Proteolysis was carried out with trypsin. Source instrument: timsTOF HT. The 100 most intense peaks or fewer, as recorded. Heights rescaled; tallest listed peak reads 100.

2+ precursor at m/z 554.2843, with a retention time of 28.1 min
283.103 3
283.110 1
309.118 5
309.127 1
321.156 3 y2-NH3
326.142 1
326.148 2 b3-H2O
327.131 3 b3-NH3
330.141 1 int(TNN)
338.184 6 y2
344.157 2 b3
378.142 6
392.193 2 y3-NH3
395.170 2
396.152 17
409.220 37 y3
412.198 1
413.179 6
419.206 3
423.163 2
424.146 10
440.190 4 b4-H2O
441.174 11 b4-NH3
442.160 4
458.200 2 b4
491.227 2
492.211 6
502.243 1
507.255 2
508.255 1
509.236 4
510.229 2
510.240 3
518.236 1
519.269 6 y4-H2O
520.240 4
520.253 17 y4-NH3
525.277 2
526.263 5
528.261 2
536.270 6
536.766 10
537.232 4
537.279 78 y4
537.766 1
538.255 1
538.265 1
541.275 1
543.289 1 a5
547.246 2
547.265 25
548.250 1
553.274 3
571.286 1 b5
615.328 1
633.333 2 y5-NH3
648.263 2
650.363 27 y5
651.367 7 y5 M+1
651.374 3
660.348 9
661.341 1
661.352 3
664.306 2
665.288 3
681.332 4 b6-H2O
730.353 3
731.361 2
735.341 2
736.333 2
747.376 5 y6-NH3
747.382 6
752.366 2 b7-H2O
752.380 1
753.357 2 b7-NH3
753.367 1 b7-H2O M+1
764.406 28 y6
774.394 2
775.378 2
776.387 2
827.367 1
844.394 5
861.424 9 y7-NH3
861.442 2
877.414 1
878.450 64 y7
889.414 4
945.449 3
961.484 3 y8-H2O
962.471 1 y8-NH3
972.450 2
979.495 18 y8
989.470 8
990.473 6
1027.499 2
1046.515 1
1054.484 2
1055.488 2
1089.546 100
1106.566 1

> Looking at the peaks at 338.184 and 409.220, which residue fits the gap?
Difference 71.036, in line with alanine (A) (residue mass 71.037).

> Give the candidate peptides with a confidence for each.
QTNNIQAYR
ID confidence: firm, 99%
Lower-ranked matches: none in contention